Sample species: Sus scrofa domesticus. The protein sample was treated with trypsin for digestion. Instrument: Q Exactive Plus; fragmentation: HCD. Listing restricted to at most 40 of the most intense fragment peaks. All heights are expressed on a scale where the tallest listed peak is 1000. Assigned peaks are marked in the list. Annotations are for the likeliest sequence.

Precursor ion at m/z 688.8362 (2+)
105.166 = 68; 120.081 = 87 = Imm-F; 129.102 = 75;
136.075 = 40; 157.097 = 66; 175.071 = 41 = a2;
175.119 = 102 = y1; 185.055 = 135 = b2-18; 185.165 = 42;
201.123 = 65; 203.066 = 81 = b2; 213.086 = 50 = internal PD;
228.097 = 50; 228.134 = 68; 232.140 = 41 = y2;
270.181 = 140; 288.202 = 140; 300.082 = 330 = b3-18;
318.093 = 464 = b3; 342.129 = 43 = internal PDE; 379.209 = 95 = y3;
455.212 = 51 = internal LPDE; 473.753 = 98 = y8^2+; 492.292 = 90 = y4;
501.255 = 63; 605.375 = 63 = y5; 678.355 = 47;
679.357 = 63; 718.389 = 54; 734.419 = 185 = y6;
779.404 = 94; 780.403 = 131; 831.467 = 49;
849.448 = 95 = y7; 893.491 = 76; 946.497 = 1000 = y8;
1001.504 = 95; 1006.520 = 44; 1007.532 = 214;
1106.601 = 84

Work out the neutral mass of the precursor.
1375.658 Da, obtained as 2 × (m/z − 1.00728).

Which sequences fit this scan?
DSDLPDELLFGR
Posterior probability: 99%